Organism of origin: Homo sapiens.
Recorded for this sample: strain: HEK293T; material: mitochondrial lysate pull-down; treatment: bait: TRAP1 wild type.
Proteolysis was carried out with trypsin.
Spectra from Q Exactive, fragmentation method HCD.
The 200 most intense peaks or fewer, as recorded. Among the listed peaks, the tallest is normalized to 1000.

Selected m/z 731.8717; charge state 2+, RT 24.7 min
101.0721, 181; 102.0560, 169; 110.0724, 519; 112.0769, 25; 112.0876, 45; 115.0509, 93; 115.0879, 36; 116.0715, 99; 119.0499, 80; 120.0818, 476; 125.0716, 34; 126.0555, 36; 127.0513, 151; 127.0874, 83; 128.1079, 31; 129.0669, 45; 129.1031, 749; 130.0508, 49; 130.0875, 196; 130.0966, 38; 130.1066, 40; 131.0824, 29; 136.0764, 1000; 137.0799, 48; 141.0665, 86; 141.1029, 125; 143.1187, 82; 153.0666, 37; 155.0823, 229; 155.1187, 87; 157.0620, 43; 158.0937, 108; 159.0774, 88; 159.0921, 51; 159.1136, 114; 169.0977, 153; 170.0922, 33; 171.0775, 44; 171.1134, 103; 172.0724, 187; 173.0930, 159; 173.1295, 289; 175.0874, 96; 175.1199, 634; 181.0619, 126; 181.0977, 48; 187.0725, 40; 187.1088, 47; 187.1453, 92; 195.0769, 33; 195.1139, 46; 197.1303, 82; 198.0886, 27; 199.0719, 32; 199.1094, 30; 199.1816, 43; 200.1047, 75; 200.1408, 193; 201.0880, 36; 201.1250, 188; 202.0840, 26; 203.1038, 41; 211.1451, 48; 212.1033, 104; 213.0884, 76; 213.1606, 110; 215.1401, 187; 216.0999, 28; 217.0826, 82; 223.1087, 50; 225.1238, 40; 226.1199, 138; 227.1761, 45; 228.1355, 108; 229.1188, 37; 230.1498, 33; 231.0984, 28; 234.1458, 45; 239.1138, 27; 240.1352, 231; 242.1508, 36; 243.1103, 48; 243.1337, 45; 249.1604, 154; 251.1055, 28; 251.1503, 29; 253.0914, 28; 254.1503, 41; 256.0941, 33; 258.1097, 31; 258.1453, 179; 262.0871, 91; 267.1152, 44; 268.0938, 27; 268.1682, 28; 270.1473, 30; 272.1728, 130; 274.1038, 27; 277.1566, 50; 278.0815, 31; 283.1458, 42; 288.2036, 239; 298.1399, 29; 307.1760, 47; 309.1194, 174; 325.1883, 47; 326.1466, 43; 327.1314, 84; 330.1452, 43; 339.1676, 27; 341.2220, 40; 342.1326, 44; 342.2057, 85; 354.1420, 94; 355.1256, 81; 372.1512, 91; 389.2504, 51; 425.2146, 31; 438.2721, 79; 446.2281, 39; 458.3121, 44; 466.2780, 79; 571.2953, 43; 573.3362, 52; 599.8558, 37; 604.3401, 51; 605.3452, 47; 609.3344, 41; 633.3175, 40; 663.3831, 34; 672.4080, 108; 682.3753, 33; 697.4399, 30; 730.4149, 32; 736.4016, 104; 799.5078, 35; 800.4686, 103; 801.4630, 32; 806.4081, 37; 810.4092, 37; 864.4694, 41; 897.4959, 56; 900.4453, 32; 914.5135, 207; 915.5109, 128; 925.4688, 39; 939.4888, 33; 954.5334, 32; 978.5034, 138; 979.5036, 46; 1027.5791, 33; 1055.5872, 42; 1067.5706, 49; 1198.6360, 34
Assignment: EAGNINQSLM[Oxidation]TLR (99%)
Modified residues: oxidation on M10; Chemical formula: C59H103N19O22S; Theoretical neutral mass: 1461.7246 Da; Precursor error: +2.9 ppm; Explained intensity: 16%; Bonds covered: 8 of 12; Source protein: Kinesin-like protein KIF23 (KIF23, Q02241); Protein's organism: Homo sapiens; Observed mass: 1461.729 Da
Interpreted peaks: 175.1199 [y1 +R], 288.2036 [y2 +L], 389.2504 [y3 +T], 736.4016 [y6 +SLM[Oxidation]], 978.5034 [y8 +NQ], 201.0880 [b2 +EA], 258.1097 [b3 +G], 372.1512 [b4 +N], 158.0937 [y1-NH3], 672.4080 [y6-CH4SO], 354.1420 [b4-H2O], 355.1256 [b4-NH3], 102.0560 [a1], 173.0930 [a2], 101.0721 [immonium Q], 112.0876 [immonium R-NH3], 979.5036 [y8+i]